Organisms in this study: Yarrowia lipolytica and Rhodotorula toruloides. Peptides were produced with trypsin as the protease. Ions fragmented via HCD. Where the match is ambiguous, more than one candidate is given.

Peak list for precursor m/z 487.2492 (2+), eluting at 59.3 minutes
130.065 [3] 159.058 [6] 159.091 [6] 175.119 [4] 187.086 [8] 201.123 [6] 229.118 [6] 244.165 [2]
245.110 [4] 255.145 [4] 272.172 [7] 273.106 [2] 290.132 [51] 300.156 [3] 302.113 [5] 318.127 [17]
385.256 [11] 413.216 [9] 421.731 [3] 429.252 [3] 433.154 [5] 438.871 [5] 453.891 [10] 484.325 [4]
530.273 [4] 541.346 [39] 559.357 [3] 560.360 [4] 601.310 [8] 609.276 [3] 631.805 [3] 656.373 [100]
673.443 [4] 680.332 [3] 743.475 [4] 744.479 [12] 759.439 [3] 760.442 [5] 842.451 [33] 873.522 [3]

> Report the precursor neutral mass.
Mass (neutral) 972.484 Da, computed as (m/z − 1.00728) × 2.

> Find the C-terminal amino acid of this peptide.
The residue is arginine (R).

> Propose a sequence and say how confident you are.
MWDGVLPR
Estimated confidence: confident

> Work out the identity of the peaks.
656.373: y6+ | 290.132: a2+ | 541.346: y5+ | 842.451: y7+ | 318.127: b2+ | 385.256: y3+ | 413.216: y7-NH3++ | 272.172: y2+ | 159.091: W immonium | 302.113: int. WD | 433.154: b3+ | 484.325: y4+ | 255.145: y2-NH3+ | 175.119: y1+ | 421.731: y7++